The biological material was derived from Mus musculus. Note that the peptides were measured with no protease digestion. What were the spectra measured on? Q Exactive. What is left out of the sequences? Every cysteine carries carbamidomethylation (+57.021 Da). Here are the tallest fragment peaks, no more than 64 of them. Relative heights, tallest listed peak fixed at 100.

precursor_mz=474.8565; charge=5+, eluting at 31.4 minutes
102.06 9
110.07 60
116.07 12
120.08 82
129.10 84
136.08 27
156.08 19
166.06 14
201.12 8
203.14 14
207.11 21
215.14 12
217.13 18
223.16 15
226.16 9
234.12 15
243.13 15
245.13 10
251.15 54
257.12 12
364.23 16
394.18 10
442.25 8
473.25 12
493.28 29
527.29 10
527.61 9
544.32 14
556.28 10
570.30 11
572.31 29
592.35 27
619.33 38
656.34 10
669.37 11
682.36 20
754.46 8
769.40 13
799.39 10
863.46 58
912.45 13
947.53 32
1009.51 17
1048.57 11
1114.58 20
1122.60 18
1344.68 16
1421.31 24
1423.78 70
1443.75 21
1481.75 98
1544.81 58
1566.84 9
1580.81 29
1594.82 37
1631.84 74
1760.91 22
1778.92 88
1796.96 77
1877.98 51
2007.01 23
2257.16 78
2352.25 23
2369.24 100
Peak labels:
  102.06 imm. E
  110.07 imm. H
  120.08 imm. F
  156.08 y1
  207.11 y5^3+
  215.14 int LE-28
  217.13 int PF-28
  223.16 a2
  226.16 int KP
  243.13 int LE
  245.13 int PF
  251.15 b2
  257.12 y2
  364.23 b3
  394.18 y3
  493.28 b4
  592.35 b5
  619.33 y5
  863.46 y7
  1048.57 y9
  1544.81 y13
  1631.84 y14
  1760.91 y15-18
  1778.92 y15
  1877.98 y16
  2007.01 y17
  2257.16 y19
ID: LHLEVFSPRNEGKPFPKHTH (confidence 0.99)
PTMs: none
Molecular formula: C109H164N32O28
Calculated monoisotopic mass: 2369.2393 Da
Share of listed intensity explained: 49%
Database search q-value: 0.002
Species: Mus musculus
Measured neutral mass: 2369.246 Da
Residues the ladder does not order: P8-E11, G12-K13, P14-F15, P16-K17